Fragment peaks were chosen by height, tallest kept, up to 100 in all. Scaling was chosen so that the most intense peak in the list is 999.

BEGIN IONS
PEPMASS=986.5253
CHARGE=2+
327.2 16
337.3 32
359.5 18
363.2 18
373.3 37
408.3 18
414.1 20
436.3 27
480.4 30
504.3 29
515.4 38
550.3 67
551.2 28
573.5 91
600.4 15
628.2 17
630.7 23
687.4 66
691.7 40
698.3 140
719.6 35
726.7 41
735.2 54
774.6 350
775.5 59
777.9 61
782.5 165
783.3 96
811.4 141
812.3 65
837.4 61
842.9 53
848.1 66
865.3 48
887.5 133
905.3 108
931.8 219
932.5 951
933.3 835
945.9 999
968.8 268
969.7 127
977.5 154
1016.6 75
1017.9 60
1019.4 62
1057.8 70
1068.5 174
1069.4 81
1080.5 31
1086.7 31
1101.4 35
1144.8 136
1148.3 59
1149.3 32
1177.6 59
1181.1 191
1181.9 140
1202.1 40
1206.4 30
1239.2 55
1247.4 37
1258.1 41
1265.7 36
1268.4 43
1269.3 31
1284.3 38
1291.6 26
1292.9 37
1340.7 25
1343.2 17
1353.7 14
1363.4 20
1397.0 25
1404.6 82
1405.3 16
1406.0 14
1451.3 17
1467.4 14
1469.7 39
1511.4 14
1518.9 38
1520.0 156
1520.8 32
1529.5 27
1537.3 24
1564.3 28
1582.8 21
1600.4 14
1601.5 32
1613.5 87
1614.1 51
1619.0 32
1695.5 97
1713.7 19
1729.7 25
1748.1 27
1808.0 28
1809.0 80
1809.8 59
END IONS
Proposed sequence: QPQVDM(ox)LQEISNSLLIK (high)
Modifications: oxidation on M6 | Calculated mass: 1971.0347 Da | Precursor error: +0.7 ppm | Backbone bonds with an ion: 9 of 16 | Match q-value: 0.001 | From protein: Nesprin-2 (SYNE2, Q8WXH0) | Location: 6717-6733 | Residues whose order the peaks leave open: Q1-Q3, M6-L7, S11-N12, S13-L14, L15-K17
Assigned peaks:
b3-NH3 337.3
y3 373.3
b4-NH3 436.3
b5-H2O 550.3
y5 573.5
b6-NH3 698.3
y7 774.6
y7 iso1 775.5
b7-NH3 811.4
b7-NH3 iso1 812.3
y8 887.5
parent-H2O^2 977.5
y9 1016.6
b9-NH3 1068.5
b9-NH3 iso1 1069.4
y10 1144.8
y12 1404.6
b13-NH3 1469.7
y13 1520.0
b14-NH3 1582.8
y14 1619.0
b16-H2O 1808.0
b16-NH3 1809.0
b16-NH3 iso1 1809.8

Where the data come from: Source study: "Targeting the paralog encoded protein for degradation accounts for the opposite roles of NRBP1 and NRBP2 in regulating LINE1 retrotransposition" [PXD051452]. The specimen is from Homo sapiens. Proteolysis: trypsin. MS2 resolution: low (0.5 m/z tolerance).